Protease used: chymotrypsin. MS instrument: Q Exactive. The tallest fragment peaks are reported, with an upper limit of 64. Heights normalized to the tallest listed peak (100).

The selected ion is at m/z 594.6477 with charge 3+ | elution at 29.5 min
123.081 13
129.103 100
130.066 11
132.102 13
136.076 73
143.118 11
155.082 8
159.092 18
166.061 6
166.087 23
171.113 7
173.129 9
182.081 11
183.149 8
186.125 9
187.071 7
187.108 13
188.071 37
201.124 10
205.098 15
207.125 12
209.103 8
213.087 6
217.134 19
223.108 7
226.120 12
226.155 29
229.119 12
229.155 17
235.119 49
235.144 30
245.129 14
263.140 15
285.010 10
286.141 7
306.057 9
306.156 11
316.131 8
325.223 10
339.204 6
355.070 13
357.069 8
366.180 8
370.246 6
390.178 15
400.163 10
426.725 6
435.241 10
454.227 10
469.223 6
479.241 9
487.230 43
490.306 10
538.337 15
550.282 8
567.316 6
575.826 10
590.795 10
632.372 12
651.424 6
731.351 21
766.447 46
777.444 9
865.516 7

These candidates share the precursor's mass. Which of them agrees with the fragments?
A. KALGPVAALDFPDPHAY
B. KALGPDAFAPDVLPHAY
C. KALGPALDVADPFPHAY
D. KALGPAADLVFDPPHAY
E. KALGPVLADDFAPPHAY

C fits best. b and y ions matched: 4 for A, 4 for B, 10 for C, 5 for D and 5 for E.

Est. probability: 99%
Peak labels: 182.081: y1, 390.178: y3, 487.230: y4, 731.351: y6, 366.180: y6(2+), 370.246: b4, 538.337: b6, 651.424: b7, 766.447: b8, 865.516: b9, 469.223: y4-H2O, 226.120: int GPA, 286.141: int DVA, 306.156: int PHA, 339.204: int ALGP, 479.241: int PFPH, 550.282: int PFPHA, 567.316: int PALDVA, 136.076: immonium Y